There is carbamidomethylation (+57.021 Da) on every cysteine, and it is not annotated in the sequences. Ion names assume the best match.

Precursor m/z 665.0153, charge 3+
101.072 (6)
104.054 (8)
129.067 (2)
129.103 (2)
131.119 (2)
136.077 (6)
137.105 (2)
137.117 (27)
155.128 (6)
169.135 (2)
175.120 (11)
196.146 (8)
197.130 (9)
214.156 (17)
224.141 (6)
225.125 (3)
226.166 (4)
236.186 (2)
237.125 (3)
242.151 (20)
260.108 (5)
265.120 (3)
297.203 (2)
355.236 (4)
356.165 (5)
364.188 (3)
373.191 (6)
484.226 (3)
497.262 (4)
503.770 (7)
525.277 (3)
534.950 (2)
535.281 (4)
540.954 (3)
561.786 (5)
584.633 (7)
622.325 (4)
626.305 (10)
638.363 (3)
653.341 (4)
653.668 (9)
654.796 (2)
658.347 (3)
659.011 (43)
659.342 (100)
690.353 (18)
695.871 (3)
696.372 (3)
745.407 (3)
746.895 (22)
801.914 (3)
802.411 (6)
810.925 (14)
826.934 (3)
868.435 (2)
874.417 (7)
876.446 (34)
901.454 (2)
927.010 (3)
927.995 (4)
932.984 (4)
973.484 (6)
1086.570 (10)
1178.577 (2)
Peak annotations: 101.072 a1, 104.054 imm(M), 136.077 imm(Y), 175.120 y1, 214.156 a2, 224.141 b2-H2O, 225.125 b2-NH3, 242.151 b2, 260.108 internal MQ, 356.165 b3-NH3, 373.191 b3, 484.226 b4-NH3, 497.262 y7++, 540.954 y12+++, 561.786 y8++, 584.633 y13+++, 622.325 y14+++, 626.305 y9++, 659.011 p-H2O+++, 659.342 p-NH3+++, 690.353 y10++, 746.895 y11++, 801.914 y12-H2O++, 802.411 y12-NH3++, 810.925 y12++, 876.446 y13++, 901.454 b14-NH3++, 932.984 y14++
Sequence: QLMQLKEEQERYIER
ID confidence: high
Lower-ranked matches: none close
Mods: none; Chemical formula: C85H141N25O28S; Calculated monoisotopic mass: 1992.0099 Da; Precursor mass error: +7.1 ppm; From protein: Differentially expressed in FDCP 6 homolog (DEF6, Q9H4E7); Stretches of unproven order: Q9-E14

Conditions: Sampled organism(s): Homo sapiens. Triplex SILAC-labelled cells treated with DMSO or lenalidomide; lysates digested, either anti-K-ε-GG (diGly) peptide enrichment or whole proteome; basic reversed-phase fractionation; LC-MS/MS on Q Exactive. Sample conditions: extract: whole proteome; method: triplex SILAC (light/medium/heavy), basic reversed-phase fractionation, Q Exactive; silac mix: light DMSO, medium lenalidomide 1 uM, heavy lenalidomide 10 uM; fraction: 21. Enzymatic digestion was performed using trypsin. MS2 fragmentation method: HCD.